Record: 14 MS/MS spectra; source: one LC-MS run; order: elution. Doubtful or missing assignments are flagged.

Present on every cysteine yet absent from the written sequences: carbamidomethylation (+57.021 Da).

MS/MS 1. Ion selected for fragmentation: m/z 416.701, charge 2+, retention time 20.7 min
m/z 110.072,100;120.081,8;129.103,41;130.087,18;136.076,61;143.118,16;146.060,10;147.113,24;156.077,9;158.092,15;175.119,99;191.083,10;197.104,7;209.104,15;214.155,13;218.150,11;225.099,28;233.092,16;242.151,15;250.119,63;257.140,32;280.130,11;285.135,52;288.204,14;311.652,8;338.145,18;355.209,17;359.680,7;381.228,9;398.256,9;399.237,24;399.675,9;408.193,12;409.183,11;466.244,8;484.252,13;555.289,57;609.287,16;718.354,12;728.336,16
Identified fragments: y1 (147.113), y2 (218.150), y3 (355.209), y4 (484.252), y5 (555.289), y6 (718.354), y6^2+ (359.680), y1-18 (129.103), y1-17 (130.087), y4-18 (466.244), a2 (250.119), precursor-17^2+ (408.193), int. HA (209.104), int. AEH (338.145), int. AEHA (409.183), immonium H (110.072), immonium Y (136.076)
Best candidate: NYAEHAK
Confidence: almost certain, 99%
Mods: none; Calculated monoisotopic mass: 831.3875 Da; Explained intensity: 52%; Bonds covered: 6 of 6

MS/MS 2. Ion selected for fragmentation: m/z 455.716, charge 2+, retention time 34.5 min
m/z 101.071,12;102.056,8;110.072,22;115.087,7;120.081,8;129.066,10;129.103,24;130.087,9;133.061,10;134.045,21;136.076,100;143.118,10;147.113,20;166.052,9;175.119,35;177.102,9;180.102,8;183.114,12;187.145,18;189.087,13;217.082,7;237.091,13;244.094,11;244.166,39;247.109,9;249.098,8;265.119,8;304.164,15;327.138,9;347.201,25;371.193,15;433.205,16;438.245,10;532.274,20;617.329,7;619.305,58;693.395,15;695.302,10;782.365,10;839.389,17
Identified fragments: y1 (175.119), y2 (304.164), y3 (433.205), y4 (532.274), y5 (619.305), y6 (782.365), y7 (839.389), b2 (129.066), a2 (101.071), immonium E (102.056), immonium Y (136.076)
Best candidate: AGYSVEER
Confidence: almost certain, 99%
Mods: none; Calculated monoisotopic mass: 909.4192 Da; Explained intensity: 44%; Bonds covered: 7 of 7

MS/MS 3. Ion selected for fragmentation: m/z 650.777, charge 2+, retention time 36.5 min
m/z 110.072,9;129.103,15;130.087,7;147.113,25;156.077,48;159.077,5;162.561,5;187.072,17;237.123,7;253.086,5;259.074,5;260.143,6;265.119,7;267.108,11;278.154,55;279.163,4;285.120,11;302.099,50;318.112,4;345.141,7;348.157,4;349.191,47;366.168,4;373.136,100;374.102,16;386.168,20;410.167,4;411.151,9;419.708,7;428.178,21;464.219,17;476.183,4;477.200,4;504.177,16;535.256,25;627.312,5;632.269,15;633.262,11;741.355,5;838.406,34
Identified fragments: y5 (627.312), y7 (741.355), y8 (838.406), y8^2+ (419.708), b2-18 (259.074), b3-18 (374.102)
Best candidate: EM[+15.9949]DAPGGPPEER
Confidence: highly likely, 90%
Mods: oxidation on M2; Calculated monoisotopic mass: 1299.5401 Da; Explained intensity: 11%; Bonds covered: 3 of 11

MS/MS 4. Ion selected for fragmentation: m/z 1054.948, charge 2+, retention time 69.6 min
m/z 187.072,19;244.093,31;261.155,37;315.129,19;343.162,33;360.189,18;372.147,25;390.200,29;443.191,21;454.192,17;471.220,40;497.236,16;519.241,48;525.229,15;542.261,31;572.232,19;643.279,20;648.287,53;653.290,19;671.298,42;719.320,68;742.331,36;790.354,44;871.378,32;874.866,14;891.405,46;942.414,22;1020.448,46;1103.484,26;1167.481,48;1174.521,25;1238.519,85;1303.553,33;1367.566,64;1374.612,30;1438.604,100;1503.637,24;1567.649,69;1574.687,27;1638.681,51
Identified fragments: y2 (261.155), y3 (390.200), y4 (519.241), y5 (648.287), y6 (719.320), y7 (790.354), y8 (891.405), y9 (1020.448), y10 (1167.481), y11 (1238.519), y12 (1367.566), y13 (1438.604), y14 (1567.649), y15 (1638.681), b4 (343.162), b5 (471.220), b6 (542.261), b7 (671.298), b8 (742.331), b9 (871.378), b10 (942.414), y10-64 (1103.484), y11-64 (1174.521), y14-64 (1503.637), y15-64 (1574.687), y16-18^2+ (874.866), b5-17 (454.192), b6-17 (525.229), b7-18 (653.290), int. GE (187.072), int. EN (244.093), int. GEQ (315.129)
Best candidate: VGGEQAEAEAM[+15.9949]ETAAEEENK
Confidence: almost certain, 99%
Mods: oxidation on M11; Calculated monoisotopic mass: 2107.8852 Da; Explained intensity: 87%; Bonds covered: 15 of 19

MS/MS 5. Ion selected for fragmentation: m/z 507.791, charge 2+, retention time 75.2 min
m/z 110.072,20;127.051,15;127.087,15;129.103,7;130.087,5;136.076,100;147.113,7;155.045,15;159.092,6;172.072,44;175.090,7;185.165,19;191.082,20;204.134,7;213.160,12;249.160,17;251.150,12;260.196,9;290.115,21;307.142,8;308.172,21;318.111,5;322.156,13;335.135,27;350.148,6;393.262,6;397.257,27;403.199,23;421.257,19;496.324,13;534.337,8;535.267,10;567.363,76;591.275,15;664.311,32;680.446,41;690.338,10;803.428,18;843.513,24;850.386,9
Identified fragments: y1 (147.113), y2 (260.196), y3 (397.257), y4 (496.324), y5 (567.363), y6 (680.446), y7 (843.513), b2 (172.072), b3 (335.135), y1-18 (129.103), y1-17 (130.087), b2-17 (155.045), b3-17 (318.111), a3 (307.142), int. HL (251.150), int. AVH (308.172), int. IAVH (421.257), immonium H (110.072), immonium Y (136.076)
Best candidate: GNYIAVHLK
Confidence: almost certain, 99%
Mods: none; Calculated monoisotopic mass: 1013.5658 Da; Explained intensity: 63%; Bonds covered: 7 of 8

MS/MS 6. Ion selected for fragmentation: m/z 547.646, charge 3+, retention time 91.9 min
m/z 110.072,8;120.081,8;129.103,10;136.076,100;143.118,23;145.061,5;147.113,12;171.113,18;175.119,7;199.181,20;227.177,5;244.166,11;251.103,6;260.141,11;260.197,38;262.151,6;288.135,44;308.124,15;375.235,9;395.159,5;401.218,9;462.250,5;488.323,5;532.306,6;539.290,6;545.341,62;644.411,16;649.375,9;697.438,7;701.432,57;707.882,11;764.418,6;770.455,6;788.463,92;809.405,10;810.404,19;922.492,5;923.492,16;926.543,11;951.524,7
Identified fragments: y1 (175.119), y6 (697.438), y9 (926.543), y10^2+ (532.306), y13^2+ (707.882), y14^2+ (764.418), b2 (227.177), a2 (199.181), immonium H (110.072)
Best candidate: LIVDHHGTAPLQALR
Confidence: highly likely, 90%
Mods: none; Calculated monoisotopic mass: 1639.9158 Da; Explained intensity: 11%; Bonds covered: 6 of 14

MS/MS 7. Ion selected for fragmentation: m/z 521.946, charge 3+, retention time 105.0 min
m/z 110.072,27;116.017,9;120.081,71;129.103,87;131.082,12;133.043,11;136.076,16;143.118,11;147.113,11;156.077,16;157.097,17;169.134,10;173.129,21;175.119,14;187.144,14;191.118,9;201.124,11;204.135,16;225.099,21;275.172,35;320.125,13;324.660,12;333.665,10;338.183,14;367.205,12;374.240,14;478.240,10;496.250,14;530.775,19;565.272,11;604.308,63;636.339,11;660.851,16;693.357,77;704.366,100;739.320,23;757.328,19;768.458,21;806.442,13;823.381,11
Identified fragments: y1 (175.119), y8^2+ (530.775), y9^2+ (604.308), y10^2+ (660.851), y11^2+ (704.366), b2 (157.097), a2 (129.103), int. SL-28 (173.129), int. SL (201.124), immonium F (120.081)
Best candidate: GVSLFLQTEEERR
Confidence: highly likely, 90%
Mods: none; Calculated monoisotopic mass: 1562.8053 Da; Explained intensity: 45%; Bonds covered: 5 of 12
Probable co-eluting peptide: SHLGTCTLGDFVAGK [z=3] - y1 (147.113), y2 (204.135), b2 (225.099), y3 (275.172), b3 (338.183), y4 (374.240), b5 (496.250), y6 (636.339), y7 (693.357), b7 (757.328), y8 (806.442)

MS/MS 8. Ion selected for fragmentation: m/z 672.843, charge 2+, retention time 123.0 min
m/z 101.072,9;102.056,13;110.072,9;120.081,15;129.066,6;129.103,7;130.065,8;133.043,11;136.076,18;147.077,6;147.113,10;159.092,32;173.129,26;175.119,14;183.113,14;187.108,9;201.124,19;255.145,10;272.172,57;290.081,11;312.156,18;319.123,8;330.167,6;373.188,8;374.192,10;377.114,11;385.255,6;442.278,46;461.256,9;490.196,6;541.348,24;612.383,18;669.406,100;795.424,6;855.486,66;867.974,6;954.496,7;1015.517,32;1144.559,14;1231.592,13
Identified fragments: y1 (175.119), y2 (272.172), y3 (385.255), y4 (442.278), y5 (541.348), y6 (612.383), y7 (669.406), y8 (855.486), y9 (1015.517), y10 (1144.559), y11 (1231.592), b2 (201.124), b3 (330.167), b4 (490.196), y2-17 (255.145), b2-18 (183.113), b3-18 (312.156), a2 (173.129), int. GA-28 (101.072), int. GA (129.066), int. EC (290.081), int. SEC (377.114), immonium E (102.056), immonium C(cam) (133.043), immonium W (159.092)
Best candidate: LSECWGAVGLPR
Confidence: almost certain, 99%
Mods: only the fixed ones; Calculated monoisotopic mass: 1343.6656 Da; Explained intensity: 81%; Bonds covered: 11 of 11

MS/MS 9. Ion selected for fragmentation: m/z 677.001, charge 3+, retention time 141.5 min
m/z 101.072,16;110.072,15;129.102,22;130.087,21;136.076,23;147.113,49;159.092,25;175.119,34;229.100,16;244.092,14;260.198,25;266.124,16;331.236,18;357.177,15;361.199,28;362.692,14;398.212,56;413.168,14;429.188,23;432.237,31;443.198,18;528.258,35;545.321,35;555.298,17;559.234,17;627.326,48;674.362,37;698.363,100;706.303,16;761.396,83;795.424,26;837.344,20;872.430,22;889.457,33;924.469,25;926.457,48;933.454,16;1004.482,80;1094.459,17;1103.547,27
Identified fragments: y1 (175.119), y2 (361.199), y3 (432.237), y4 (545.321), y5 (674.362), y6 (761.396), y7 (889.457), y8 (1004.482), y9 (1103.547), b3 (266.124), b4 (429.188), b5 (528.258), b6 (627.326), b7 (698.363), b8^2+ (398.212), b9 (926.457), y7-17 (872.430), a2 (101.072), int. PM (229.100), int. DQ (244.092), int. PMVD (443.198), immonium H (110.072), immonium Y (136.076), immonium W (159.092)
Best candidate: GAHYVVAPMVDQSELAWR
Confidence: almost certain, 99%
Mods: none; Calculated monoisotopic mass: 2027.9887 Da; Explained intensity: 72%; Bonds covered: 15 of 17

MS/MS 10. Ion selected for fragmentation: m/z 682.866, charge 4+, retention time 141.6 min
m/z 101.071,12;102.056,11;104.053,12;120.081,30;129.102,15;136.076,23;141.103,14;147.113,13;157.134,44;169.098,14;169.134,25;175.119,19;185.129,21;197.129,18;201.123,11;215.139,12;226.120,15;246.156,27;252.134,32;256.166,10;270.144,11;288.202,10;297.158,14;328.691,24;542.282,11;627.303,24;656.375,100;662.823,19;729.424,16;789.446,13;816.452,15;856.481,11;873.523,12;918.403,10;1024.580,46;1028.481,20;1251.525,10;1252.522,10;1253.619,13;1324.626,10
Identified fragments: y1 (175.119), y2 (246.156), y6 (656.375), y6^2+ (328.691), y10 (1024.580), b2 (185.129), a2 (157.134), int. AP-28 (141.103), int. AP (169.098), int. PV-28 (169.134), int. PV (197.129), int. TV (201.123), int. PQ (226.120), int. PAT-18 (252.134), int. PAT (270.144), int. PQA (297.158), immonium Q (101.071), immonium F (120.081)
Best candidate: AIPTVNHSGTFSPQAPVPATVPVVDAR
Confidence: about even, 60%

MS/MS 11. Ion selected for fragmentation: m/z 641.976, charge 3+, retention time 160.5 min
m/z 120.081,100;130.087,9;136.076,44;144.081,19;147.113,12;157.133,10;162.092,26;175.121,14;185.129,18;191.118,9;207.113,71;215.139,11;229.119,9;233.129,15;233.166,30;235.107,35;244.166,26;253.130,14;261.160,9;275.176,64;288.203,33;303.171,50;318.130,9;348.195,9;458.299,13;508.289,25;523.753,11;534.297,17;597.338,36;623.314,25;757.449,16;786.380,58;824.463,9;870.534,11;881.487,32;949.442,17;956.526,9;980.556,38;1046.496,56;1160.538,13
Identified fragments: y1 (175.121), y4 (508.289), y5 (623.314), y6 (786.380), y7 (949.442), y8 (1046.496), y8^2+ (523.753), y9 (1160.538), b2 (235.107), b3 (348.195), a2 (207.113), int. IT (215.139), int. FI-28 (233.166), int. FI (261.160), int. TTD (318.130), immonium F (120.081), immonium Y (136.076)
Best candidate: SFITTDVNPYYDSFVR
Confidence: almost certain, 99%
Mods: none; Calculated monoisotopic mass: 1922.9050 Da; Explained intensity: 52%; Bonds covered: 9 of 15

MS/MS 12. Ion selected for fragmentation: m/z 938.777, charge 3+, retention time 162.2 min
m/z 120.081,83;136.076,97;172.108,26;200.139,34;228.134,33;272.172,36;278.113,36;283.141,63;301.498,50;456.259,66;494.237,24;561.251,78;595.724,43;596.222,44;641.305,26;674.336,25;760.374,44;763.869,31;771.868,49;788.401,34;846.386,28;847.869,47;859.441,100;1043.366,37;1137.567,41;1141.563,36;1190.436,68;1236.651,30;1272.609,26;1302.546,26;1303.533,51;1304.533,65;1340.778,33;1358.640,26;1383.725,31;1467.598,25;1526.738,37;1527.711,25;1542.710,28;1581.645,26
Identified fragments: y2 (272.172), y4 (456.259), y7 (846.386), y14 (1542.710), y14^2+ (771.868), b7 (788.401), b8 (859.441), b11 (1141.563), b12 (1272.609), int. PGQ (283.141), immonium F (120.081)
Best candidate: VPMLEFAAPGQMPAGTEQLENM[+15.9949]PSPR
Confidence: more likely than not, 75%
Could also be: VPMLEFAAPGQM[+15.9949]PAGTEQLENMPSPR - less likely, 10%

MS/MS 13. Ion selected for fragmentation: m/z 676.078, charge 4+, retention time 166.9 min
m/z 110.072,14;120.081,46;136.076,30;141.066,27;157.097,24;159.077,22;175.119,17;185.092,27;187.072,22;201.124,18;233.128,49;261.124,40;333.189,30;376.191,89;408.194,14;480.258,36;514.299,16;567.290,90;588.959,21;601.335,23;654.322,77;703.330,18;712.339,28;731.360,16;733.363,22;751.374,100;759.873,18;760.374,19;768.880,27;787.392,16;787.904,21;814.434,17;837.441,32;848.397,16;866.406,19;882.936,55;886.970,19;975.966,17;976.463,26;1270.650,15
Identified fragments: y1 (175.119), y3 (333.189), y4 (480.258), y5 (567.290), y6 (654.322), y7 (751.374), y7^2+ (376.191), y8 (866.406), b2 (187.072), b17^2+ (975.966), b19^3+ (712.339), y7-18 (733.363), y8-18 (848.397), a2 (159.077), int. SP-28 (157.097), int. SP (185.092), int. SL (201.124), int. PY-28 (233.128), int. PY (261.124), int. PYF (408.194), immonium H (110.072), immonium F (120.081), immonium Y (136.076), b17^2+ isotope (976.463)
Best candidate: ADPYFSPIHEHLDSLLDPSSFTGR
Confidence: highly likely, 90%
Mods: none; Calculated monoisotopic mass: 2700.2820 Da; Explained intensity: 71%; Bonds covered: 8 of 23

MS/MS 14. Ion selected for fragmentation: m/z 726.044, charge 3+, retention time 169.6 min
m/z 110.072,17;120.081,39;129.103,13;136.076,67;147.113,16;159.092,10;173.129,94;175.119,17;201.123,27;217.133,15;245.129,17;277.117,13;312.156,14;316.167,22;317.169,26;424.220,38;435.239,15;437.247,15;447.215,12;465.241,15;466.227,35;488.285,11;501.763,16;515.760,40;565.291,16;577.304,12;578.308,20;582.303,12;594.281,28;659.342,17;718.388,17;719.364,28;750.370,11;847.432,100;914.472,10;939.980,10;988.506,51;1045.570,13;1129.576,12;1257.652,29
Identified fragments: y1 (175.119), y4 (488.285), y7 (847.432), y7^2+ (424.220), y9 (1045.570), y11 (1257.652), y16^2+ (939.980), y17^2+ (988.506), y17^3+ (659.342), b2 (201.123), y8-17^2+ (465.241), a2 (173.129), int. PF-28 (217.133), int. PF (245.129), int. PDV (312.156), int. PSLH (435.239), int. PSLHF (582.303), int. PSLHFH (719.364), immonium H (110.072), immonium F (120.081)
Best candidate: SLPSLHFHPDVVPFDEALR
Confidence: highly likely, 90%
Mods: none; Calculated monoisotopic mass: 2175.1113 Da; Explained intensity: 58%; Bonds covered: 7 of 18

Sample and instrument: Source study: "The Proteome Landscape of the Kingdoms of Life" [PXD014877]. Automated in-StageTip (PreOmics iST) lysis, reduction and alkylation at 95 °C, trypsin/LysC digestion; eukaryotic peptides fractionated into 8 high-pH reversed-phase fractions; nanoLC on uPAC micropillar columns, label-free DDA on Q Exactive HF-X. Experimental condition: organism: Gallus gallus; fraction: high-pH fraction 7. Proteins were subjected to digestion with trypsin. The method of fragmentation was HCD.